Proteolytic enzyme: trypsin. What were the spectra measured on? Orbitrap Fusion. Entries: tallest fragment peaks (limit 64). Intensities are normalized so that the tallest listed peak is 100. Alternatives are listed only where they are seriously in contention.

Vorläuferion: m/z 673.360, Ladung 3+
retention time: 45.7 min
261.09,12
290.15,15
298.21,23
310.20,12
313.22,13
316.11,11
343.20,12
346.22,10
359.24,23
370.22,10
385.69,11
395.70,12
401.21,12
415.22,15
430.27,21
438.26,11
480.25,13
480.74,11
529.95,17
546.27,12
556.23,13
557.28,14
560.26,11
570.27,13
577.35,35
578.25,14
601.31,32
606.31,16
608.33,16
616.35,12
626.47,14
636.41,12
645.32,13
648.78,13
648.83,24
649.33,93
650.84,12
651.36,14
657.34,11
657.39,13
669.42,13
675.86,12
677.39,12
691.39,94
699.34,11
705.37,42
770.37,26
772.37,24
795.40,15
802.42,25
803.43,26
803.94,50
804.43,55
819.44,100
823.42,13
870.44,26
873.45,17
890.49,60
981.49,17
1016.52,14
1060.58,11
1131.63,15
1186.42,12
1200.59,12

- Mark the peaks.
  [(359.24, "y3 +ALR"), (430.27, "y4 +A"), (577.35, "y5 +F"), (691.39, "y6 +N"), (819.44, "y7 +Q"), (890.49, "y8 +A"), (1060.58, "y10 +GL"), (1131.63, "y11 +A"), (651.36, "y13^2 +AV"), (802.42, "y7-NH3"), (873.45, "y8-NH3"), (699.34, "b6-H2O"), (770.37, "b7-H2O"), (343.20, "internal TAVA"), (803.43, "y7-NH3+i")]

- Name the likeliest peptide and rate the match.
  1. ELMEITAVAGLAQNFAALR 99%

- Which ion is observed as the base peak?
  mz=819.44; ion=y7; description=the last 7 residues (QNFAALR), charge 1+

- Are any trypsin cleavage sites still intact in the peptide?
  Missed cleavages: none.

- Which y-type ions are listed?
  y3, y4, y5, y6, y7, y8, y10, y11 and y13.